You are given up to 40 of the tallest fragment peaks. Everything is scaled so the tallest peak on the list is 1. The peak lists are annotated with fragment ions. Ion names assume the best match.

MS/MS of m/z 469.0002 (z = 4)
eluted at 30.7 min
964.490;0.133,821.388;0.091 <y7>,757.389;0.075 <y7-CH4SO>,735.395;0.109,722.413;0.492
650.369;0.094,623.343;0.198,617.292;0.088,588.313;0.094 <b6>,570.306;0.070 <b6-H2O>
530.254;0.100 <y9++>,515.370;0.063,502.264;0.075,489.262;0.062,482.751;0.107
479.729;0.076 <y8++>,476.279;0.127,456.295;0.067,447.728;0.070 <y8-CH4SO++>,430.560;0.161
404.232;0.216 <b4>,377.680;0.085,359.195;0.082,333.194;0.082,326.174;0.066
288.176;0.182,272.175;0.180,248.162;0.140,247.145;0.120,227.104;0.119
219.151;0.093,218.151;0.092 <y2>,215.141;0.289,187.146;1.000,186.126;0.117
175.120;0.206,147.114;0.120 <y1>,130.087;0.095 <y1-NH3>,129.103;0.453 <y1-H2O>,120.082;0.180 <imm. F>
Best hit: AGKFPSLLTHNENM[+15.9949]VAK
ID confidence: 90%
PTMs: oxidation on M14
Molecular formula: C82H133N23O25S
Calculated mass: 1871.9564 Da
Precursor mass error: +8.2 ppm
Matched intensity: 28%
Bond coverage: 7 of 16
Source protein: Large ribosomal subunit protein uL1 (RPL10A, P62906)
Species: Homo sapiens
Precursor neutral mass: 1871.972 Da

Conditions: Biological source: Homo sapiens. Recorded for this sample: strain: HEK293T; material: cells; treatment: mitomycin C; dose: 100 ng/ml; time: 24 h; extract: tandem affinity purification (streptavidin and S-protein beads). Peptides were produced with trypsin as the protease. The spectra come from Q Exactive, and fragmentation was by HCD.